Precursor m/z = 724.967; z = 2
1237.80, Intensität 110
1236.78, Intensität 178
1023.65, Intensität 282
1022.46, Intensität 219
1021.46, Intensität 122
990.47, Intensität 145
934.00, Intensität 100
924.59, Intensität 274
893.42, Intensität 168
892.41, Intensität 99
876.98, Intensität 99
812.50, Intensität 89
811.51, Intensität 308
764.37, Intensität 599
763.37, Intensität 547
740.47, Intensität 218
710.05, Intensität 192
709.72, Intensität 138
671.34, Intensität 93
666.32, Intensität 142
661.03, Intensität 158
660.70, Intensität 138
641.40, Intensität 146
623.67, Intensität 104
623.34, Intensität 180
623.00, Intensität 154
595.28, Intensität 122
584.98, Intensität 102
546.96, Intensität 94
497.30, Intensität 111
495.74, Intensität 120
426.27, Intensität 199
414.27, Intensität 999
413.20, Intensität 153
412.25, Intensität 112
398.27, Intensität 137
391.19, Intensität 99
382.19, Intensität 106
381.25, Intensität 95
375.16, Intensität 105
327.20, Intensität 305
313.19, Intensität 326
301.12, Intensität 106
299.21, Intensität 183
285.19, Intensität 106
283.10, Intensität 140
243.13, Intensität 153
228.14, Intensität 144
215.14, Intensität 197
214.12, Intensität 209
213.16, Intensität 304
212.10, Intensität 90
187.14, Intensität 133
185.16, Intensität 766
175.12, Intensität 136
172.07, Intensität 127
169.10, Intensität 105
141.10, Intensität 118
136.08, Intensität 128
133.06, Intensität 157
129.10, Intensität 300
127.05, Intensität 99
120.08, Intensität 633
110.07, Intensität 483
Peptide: VIGGVVLAVNIPGIK (prob. 0.50); else VIGGVVLAVNIPGLK (prob. 0.50)
Neutral mass: 1447.919 Da
Fragment ions for the leading candidate: 414.27 [y4] | 185.16 [a2] | 313.19 [internal-GGVV] | 811.51 [y8] | 327.20 [b4] | 213.16 [b2] | 129.10 [y1-H2O] | 1023.65 [y10] | 924.59 [y9] | 740.47 [y7] | 214.12 [internal-GGV] | 426.27 [b5] | 299.21 [y3-H2O] | 1236.78 [y13] | 641.40 [y6] | 228.14 [internal-IGG] | 398.27 [a5] | 381.25 [internal-IPGI]

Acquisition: Enzyme: trypsin. Acquisition details: instrument Q Exactive, fragmentation HCD.